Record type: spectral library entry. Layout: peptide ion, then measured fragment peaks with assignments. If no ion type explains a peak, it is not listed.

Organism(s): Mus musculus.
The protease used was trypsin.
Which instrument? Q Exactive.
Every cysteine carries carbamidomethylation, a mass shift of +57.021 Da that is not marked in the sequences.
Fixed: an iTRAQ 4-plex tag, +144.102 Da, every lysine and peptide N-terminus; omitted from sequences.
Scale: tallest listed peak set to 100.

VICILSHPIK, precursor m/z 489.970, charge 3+
pico 110.071 intens. 65 <imm(H)>,
pico 133.043 intens. 3 <imm(C(cam))>,
pico 145.109 intens. 12 <cleaved tag>,
pico 197.104 intens. 7 <int. SH-CO>,
pico 225.098 intens. 6 <int. SH>,
pico 244.177 intens. 9 <b1>,
pico 246.127 intens. 5 <int. IC-CO>,
pico 251.180 intens. 14 <y3++>,
pico 274.122 intens. 9 <int. IC>,
pico 291.215 intens. 86 <y1>,
pico 319.709 intens. 5 <y4++>,
pico 357.263 intens. 14 <b2>,
pico 387.207 intens. 6 <int. ICI>,
pico 404.299 intens. 36 <y2>,
pico 501.352 intens. 100 <y3>,
pico 517.293 intens. 47 <b3>,
pico 602.384 intens. 7 <a4>,
pico 620.401 intens. 5 <y4-H2O>,
pico 630.378 intens. 37 <b4>,
pico 725.444 intens. 6 <y5>,
pico 743.462 intens. 15 <b5>,
pico 812.484 intens. 14 <b6-H2O>,
pico 830.494 intens. 6 <b6>
Posterior probability: 99%

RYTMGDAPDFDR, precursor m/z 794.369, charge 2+
pico 112.087 intens. 7 <imm(R-NH3)>,
pico 120.081 intens. 15 <imm(F)>,
pico 145.108 intens. 8 <cleaved tag>,
pico 158.092 intens. 13 <y1-NH3>,
pico 175.119 intens. 100 <y1>,
pico 213.087 intens. 19 <int. PD>,
pico 273.119 intens. 12 <y2-NH3>,
pico 360.156 intens. 7 <int. PDF>,
pico 420.187 intens. 7 <y3-NH3>,
pico 434.708 intens. 14 <b6++>,
pico 437.214 intens. 71 <y3>,
pico 447.248 intens. 9 <b2-NH3>,
pico 475.181 intens. 11 <int. PDFD>,
pico 535.215 intens. 8 <y4-NH3>,
pico 548.295 intens. 13 <b3-NH3>,
pico 632.266 intens. 8 <y5-NH3>,
pico 649.294 intens. 10 <y5>,
pico 720.331 intens. 61 <y6>,
pico 736.357 intens. 6 <b5-NH3>,
pico 753.384 intens. 7 <b5>,
pico 785.859 intens. 11 <precursor-NH3++>,
pico 851.383 intens. 28 <b6-NH3>,
pico 868.410 intens. 84 <b6>,
pico 892.375 intens. 7 <y8>,
pico 939.450 intens. 10 <b7>,
pico 1023.417 intens. 6 <y9>,
pico 1124.462 intens. 7 <y10>,
pico 1151.526 intens. 25 <b9>,
pico 1287.528 intens. 12 <y11>,
pico 1413.622 intens. 7 <b11>
Posterior probability: 99%

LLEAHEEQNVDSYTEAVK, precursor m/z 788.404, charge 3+
pico 110.071 intens. 69 <imm(H)>,
pico 136.076 intens. 37 <imm(Y)>,
pico 145.108 intens. 53 <cleaved tag>,
pico 258.193 intens. 19 <b1>,
pico 291.215 intens. 100 <y1>,
pico 354.710 intens. 32 <b5++>,
pico 390.283 intens. 31 <y2>,
pico 419.233 intens. 44 <b6++>,
pico 461.321 intens. 33 <y3>,
pico 483.754 intens. 36 <b7++>,
pico 500.320 intens. 30 <b3>,
pico 547.782 intens. 27 <b8++>,
pico 571.357 intens. 74 <b4>,
pico 590.364 intens. 14 <y4>,
pico 604.806 intens. 21 <b9++>,
pico 680.423 intens. 14 <a5>,
pico 691.411 intens. 20 <y5>,
pico 708.418 intens. 10 <b5>,
pico 837.460 intens. 17 <b6>,
pico 941.500 intens. 13 <y7>,
pico 966.503 intens. 11 <b7>
Posterior probability: 99%

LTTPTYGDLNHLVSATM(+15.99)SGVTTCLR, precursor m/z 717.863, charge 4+
pico 110.071 intens. 28 <imm(H)>,
pico 136.076 intens. 20 <imm(Y)>,
pico 145.109 intens. 15 <cleaved tag>,
pico 175.119 intens. 19 <y1>,
pico 230.198 intens. 7 <a1>,
pico 258.193 intens. 15 <b1>,
pico 288.203 intens. 7 <y2>,
pico 359.241 intens. 6 <b2>,
pico 431.208 intens. 8 <y3-NH3>,
pico 442.279 intens. 14 <b3-H2O>,
pico 448.234 intens. 14 <y3>,
pico 460.289 intens. 23 <b3>,
pico 549.282 intens. 29 <y4>,
pico 640.381 intens. 11 <b5-H2O>,
pico 650.330 intens. 100 <y5>,
pico 658.391 intens. 11 <b5>,
pico 679.348 intens. 45 <b11++>,
pico 735.890 intens. 30 <b12++>,
pico 749.398 intens. 26 <y6>,
pico 785.425 intens. 24 <b13++>,
pico 806.420 intens. 33 <y7>,
pico 819.935 intens. 16 <b14-H2O++>,
pico 828.941 intens. 9 <b14++>,
pico 855.455 intens. 8 <b15-H2O++>,
pico 875.443 intens. 5 <y8-H2O>,
pico 893.453 intens. 47 <y8>,
pico 905.977 intens. 12 <b16-H2O++>,
pico 993.501 intens. 16 <b8>,
pico 1220.629 intens. 18 <b10>
Posterior probability: 99%

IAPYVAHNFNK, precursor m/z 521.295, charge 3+
pico 110.071 intens. 82 <imm(H)>,
pico 120.081 intens. 15 <imm(F)>,
pico 136.076 intens. 21 <imm(Y)>,
pico 145.108 intens. 43 <cleaved tag>,
pico 233.128 intens. 11 <int. PY-CO>,
pico 252.109 intens. 10 <int. HN>,
pico 258.193 intens. 12 <b1>,
pico 261.123 intens. 15 <int. PY>,
pico 291.215 intens. 100 <y1>,
pico 329.230 intens. 29 <b2>,
pico 360.191 intens. 10 <int. PYV>,
pico 388.231 intens. 9 <y2-NH3>,
pico 402.218 intens. 20 <y5++>,
pico 405.257 intens. 26 <y2>,
pico 431.228 intens. 9 <int. APYV>,
pico 552.326 intens. 35 <y3>,
pico 561.352 intens. 21 <a4>,
pico 589.347 intens. 50 <b4>,
pico 649.343 intens. 17 <y4-NH3>,
pico 660.420 intens. 13 <a5>,
pico 666.369 intens. 52 <y4>,
pico 688.415 intens. 35 <b5>,
pico 759.453 intens. 27 <b6>,
pico 803.430 intens. 19 <y5>,
pico 874.465 intens. 14 <y6>
Posterior probability: 99%

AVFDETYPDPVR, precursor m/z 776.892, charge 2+
pico 136.076 intens. 11 <imm(Y)>,
pico 145.108 intens. 23 <cleaved tag>,
pico 175.119 intens. 44 <y1>,
pico 188.150 intens. 17 <a1>,
pico 216.146 intens. 27 <b1>,
pico 287.220 intens. 8 <a2>,
pico 315.215 intens. 18 <b2>,
pico 354.213 intens. 16 <y3-NH3>,
pico 371.240 intens. 100 <y3>,
pico 462.284 intens. 6 <b3>,
pico 566.292 intens. 6 <y5-NH3>,
pico 577.311 intens. 19 <b4>,
pico 706.354 intens. 9 <b5>,
pico 789.389 intens. 9 <b6-H2O>,
pico 976.473 intens. 12 <y8>,
pico 1091.504 intens. 6 <y9>,
pico 1238.571 intens. 7 <y10>
Posterior probability: 99%